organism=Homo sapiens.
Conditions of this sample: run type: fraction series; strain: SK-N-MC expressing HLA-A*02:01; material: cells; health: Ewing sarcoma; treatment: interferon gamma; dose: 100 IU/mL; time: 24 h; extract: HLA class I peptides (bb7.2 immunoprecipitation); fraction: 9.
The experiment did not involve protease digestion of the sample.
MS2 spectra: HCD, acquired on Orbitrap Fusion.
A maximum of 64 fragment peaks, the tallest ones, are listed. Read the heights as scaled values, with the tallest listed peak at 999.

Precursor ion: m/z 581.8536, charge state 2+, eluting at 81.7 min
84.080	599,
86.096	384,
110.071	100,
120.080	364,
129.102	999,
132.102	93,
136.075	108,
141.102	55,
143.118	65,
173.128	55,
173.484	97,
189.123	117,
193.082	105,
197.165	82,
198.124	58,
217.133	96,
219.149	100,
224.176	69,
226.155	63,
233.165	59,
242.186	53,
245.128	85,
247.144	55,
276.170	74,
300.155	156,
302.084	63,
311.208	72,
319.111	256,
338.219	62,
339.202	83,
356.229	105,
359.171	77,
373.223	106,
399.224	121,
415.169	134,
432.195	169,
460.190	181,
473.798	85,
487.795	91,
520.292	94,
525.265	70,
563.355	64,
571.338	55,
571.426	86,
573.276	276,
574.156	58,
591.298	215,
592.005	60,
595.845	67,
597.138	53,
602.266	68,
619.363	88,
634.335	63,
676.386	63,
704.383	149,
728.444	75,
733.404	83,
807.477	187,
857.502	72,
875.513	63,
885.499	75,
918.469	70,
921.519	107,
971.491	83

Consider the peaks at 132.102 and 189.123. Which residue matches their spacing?
Delta = 57.021; match: glycine (G) (residue mass 57.021).

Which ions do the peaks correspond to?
[(132.102, "y(1)"), (189.123, "y(2)"), (563.355, "y(5)"), (807.477, "y(7)"), (921.519, "y(8)"), (242.186, "b(2)"), (356.229, "b(3)"), (728.444, "b(6)"), (875.513, "b(7)"), (487.795, "b(8)^2"), (224.176, "b(2)-18"), (338.219, "b(3)-18"), (339.202, "b(3)-17"), (857.502, "b(7)-18"), (359.171, "internal-NPF"), (373.223, "internal-PFK"), (520.292, "internal-PFKF"), (619.363, "internal-PFKFV"), (676.386, "internal-PFKFVG"), (84.080, "imm K-17"), (86.096, "imm L/I"), (120.080, "imm F")]

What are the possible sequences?
KLNPFKFVGL (very strong)

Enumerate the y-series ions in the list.
y1, y2, y5, y7 and y8.

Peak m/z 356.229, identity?
Assignment for m/z 356.229: b(3), i.e. the first 3 residues (KLN), charge 1+.